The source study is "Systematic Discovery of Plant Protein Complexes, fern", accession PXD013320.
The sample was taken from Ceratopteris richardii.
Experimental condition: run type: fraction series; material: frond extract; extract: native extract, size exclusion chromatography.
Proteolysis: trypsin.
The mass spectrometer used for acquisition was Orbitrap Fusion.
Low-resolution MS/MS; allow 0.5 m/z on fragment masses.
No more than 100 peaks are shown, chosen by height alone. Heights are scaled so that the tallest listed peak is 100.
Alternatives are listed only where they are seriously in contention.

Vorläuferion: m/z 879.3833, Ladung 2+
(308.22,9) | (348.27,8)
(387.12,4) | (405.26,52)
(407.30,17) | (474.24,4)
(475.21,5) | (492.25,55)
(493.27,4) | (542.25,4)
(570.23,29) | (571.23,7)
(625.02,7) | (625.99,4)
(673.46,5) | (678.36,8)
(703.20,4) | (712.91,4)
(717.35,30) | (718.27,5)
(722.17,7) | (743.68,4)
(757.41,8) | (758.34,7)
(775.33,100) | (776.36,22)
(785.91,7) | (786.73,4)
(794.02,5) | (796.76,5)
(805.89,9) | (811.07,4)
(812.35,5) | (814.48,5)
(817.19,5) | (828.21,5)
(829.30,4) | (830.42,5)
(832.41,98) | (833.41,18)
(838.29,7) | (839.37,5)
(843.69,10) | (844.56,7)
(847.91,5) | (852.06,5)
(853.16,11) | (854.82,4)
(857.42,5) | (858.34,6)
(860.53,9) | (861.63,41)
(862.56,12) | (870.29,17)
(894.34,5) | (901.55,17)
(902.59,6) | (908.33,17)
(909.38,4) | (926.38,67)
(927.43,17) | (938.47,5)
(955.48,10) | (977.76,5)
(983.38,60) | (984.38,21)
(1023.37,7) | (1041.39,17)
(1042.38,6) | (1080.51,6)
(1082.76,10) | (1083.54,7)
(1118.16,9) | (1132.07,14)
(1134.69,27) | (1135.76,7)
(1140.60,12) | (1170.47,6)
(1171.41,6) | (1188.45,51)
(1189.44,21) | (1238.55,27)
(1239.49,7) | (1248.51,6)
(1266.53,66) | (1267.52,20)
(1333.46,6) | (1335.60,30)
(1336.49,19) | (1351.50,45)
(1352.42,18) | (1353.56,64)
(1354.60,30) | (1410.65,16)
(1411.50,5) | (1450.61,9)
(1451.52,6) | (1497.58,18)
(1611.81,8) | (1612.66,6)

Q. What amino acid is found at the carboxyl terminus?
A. The residue is lysine (K).

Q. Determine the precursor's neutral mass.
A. By the relation M = (m/z − 1.00728) × 2, M is 1756.752 Da.

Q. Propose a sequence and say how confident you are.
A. VAHVYFDC(triox)PWSGSNK (prob. 0.90)

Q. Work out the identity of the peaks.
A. 348.27 = y(3); 405.26 = y(4); 492.25 = y(5); 678.36 = y(6); 775.33 = y(7); 926.38 = y(8); 1041.39 = y(9); 1188.45 = y(10); 1351.50 = y(11); 1450.61 = y(12); 308.22 = b(3); 407.30 = b(4); 570.23 = b(5); 717.35 = b(6); 832.41 = b(7); 983.38 = b(8); 1080.51 = b(9); 1266.53 = b(10); 1353.56 = b(11); 1410.65 = b(12); 1497.58 = b(13); 387.12 = y(4)-H2O; 474.24 = y(5)-H2O; 475.21 = y(5)-NH3; 757.41 = y(7)-H2O; 908.33 = y(8)-H2O; 1023.37 = y(9)-H2O; 1170.47 = y(10)-H2O; 1171.41 = y(10)-NH3; 1333.46 = y(11)-H2O; 814.48 = b(7)-H2O; 1248.51 = b(10)-H2O; 1335.60 = b(11)-H2O; 542.25 = a(5); 1238.55 = a(10); 870.29 = parent-H2O^2; 493.27 = y(5) isotope; 571.23 = b(5) isotope; 718.27 = b(6) isotope; 776.36 = y(7) isotope; 833.41 = b(7) isotope; 927.43 = y(8) isotope; 984.38 = b(8) isotope; 1042.38 = y(9) isotope; 1189.44 = y(10) isotope; 1267.52 = b(10) isotope; 1336.49 = b(11)-H2O isotope; 1352.42 = y(11) isotope; 1354.60 = b(11) isotope; 1411.50 = b(12) isotope; 1451.52 = y(12) isotope

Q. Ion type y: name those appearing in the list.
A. y3, y4, y5, y6, y7, y8, y9, y10, y11 and y12.

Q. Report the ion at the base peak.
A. The ion y(7) accounts for m/z 775.33: the last 7 residues (PWSGSNK), charge 1+.

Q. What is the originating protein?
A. Uncharacterized protein (KP509_22G019000, A0A8T2S419), residues 163 to 177 (other genes whose proteins hold it: 4).